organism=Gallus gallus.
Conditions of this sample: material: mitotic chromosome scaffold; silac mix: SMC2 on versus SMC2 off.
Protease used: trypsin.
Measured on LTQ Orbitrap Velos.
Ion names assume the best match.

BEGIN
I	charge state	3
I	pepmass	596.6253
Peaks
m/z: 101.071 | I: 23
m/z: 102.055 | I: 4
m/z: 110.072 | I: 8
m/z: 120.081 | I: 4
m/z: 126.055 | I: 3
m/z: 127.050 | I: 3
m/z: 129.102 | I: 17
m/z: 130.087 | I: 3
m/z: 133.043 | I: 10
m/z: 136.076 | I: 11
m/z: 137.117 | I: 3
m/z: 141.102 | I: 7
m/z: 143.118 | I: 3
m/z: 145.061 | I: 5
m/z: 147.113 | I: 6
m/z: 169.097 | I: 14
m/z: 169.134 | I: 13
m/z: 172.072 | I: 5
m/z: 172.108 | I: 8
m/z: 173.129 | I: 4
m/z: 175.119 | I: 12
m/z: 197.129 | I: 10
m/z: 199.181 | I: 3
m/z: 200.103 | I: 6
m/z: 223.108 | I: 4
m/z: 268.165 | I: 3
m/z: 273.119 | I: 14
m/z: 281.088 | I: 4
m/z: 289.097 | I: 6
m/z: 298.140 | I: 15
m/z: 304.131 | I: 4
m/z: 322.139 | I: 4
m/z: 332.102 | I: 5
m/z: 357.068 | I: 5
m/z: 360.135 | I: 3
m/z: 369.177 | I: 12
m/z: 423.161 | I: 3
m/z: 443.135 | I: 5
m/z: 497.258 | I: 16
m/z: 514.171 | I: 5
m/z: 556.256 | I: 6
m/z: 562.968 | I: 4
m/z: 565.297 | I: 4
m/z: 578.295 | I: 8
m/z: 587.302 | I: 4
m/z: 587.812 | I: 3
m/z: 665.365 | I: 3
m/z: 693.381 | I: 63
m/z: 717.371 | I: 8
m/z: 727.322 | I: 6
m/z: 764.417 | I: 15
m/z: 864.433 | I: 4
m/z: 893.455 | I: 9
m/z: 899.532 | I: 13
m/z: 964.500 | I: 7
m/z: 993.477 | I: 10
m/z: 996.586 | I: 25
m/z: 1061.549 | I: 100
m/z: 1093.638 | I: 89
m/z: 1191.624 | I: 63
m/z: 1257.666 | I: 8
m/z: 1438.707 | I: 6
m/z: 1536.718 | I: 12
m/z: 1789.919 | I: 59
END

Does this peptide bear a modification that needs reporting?
Yes. Modification entry: carbamidomethylation on C3.

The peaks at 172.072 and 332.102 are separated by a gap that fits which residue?
Taking the difference yields 160.030, in agreement with cysteine (C) with carbamidomethylation, residue mass 160.031.

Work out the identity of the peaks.
ion	m/z
y1	175.119
y5	497.258
y7	693.381
y8	764.417
y9	893.455
y10	964.500
y11	1061.549
y13	1257.666
b2	172.072
b3	332.102
b8	727.322
b5-NH3	443.135
b6-NH3	514.171
int. GAA	200.103
int. APV	268.165
int. C[+57.0215]GA	289.097
int. PAE	298.140
int. C[+57.0215]GAA	360.135
int. PAEA	369.177
int. PVPAEA	565.297
imm E	102.055
imm H	110.072
imm C(cam)	133.043

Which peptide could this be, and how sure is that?
1) GNC[+57.0215]GAAPVPAEAPVGGAHR (firm)

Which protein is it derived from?
Kinesin-like protein (KIFC1, A0A8V0XHD4), residues 97 to 115.

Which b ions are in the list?
b2, b3 and b8.